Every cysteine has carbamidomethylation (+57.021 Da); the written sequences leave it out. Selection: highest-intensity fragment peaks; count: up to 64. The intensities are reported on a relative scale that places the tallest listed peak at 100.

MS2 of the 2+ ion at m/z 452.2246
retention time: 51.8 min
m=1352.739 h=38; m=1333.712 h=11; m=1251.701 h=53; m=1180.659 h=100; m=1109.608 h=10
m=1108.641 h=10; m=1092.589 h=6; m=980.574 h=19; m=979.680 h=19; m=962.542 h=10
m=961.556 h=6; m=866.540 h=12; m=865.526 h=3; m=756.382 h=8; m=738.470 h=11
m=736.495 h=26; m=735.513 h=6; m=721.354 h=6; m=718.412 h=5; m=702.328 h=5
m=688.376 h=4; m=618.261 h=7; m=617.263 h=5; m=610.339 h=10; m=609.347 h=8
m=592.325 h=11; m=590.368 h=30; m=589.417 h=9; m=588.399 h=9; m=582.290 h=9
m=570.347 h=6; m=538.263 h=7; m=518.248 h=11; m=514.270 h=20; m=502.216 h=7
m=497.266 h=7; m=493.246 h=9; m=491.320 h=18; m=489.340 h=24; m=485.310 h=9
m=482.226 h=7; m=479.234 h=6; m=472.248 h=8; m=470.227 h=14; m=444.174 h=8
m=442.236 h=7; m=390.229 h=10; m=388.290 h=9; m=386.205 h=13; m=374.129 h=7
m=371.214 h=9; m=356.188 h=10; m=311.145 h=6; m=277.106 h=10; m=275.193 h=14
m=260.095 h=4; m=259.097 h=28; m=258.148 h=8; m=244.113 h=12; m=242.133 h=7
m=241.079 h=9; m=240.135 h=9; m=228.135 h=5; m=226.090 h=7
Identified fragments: 277.106: y(2), 518.248: y(4), 258.148: b(3), 386.205: b(4), 514.270: b(5), 756.382: b(7), 259.097: y(2)-18, 240.135: b(3)-18, 609.347: b(6)-18
Possible peptides:
#1 GTVQQLEE | very likely
PTMs: none
Formula: C37H62N10O16
Calculated monoisotopic mass: 902.4345 Da
Mass error: +0.1 ppm
Matched intensity: 14%
Bond coverage: 5 of 7
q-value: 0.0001
Order not fixed by the main ion series: G1-V3

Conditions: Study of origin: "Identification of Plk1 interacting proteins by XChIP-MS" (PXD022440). The sample material stems from Xenopus laevis. Sample conditions: material: chromatin immunoprecipitate from sperm nuclei replicated in egg extract; extract: formaldehyde cross-linked chromatin immunoprecipitation, in-gel tryptic digest. Proteins were subjected to digestion with trypsin. The instrument used was TripleTOF 4600.